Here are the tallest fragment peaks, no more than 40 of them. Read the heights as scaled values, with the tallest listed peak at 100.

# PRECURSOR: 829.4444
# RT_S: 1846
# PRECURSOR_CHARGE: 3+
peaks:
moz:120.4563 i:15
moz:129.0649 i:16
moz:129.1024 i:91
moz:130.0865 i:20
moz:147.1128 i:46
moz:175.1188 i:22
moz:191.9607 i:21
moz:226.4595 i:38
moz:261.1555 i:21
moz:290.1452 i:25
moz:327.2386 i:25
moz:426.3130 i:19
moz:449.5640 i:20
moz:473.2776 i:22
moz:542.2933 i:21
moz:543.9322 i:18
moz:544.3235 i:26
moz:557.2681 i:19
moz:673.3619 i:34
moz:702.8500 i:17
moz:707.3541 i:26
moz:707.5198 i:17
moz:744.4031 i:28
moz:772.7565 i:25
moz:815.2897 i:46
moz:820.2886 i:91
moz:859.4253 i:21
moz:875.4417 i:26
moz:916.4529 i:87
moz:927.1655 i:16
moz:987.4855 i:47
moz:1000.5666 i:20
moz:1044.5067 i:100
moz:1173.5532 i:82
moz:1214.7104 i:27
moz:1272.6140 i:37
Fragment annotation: {"y(1) +R": 175.1188, "y(4) +IQG": 473.2776, "y(5) +A": 544.3235, "y(6) +E": 673.3619, "y(7) +A": 744.4031, "y(8) +D": 859.4253, "y(9) +G": 916.4529, "y(10) +A": 987.4855, "y(11) +G": 1044.5067, "y(12) +E": 1173.5532, "y(13) +V": 1272.6140, "b(3) +KVV": 327.2386, "b(4) +V": 426.3130, "b(9)": 1000.5666, "b(11) +TI": 1214.7104, "GA internal": 129.0649}
Interpretation: KVVVTKDETTIVEGAGDAEAIQGR
ID confidence: 99%
PTMs: none; Precursor mass error: +3.6 ppm; Measured neutral mass: 2485.311 Da; Stretches of unproven order: K1-V3, T5-T9, T10-I11, I21-G23

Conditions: Sample details: organism: Mycobacterium smegmatis; material: cell lysate immunoprecipitate; treatment: anti-FLAG pull-down; time: 12 h growth. The digest was prepared with trypsin. MS/MS on orbitrap, fragmentation by HCD.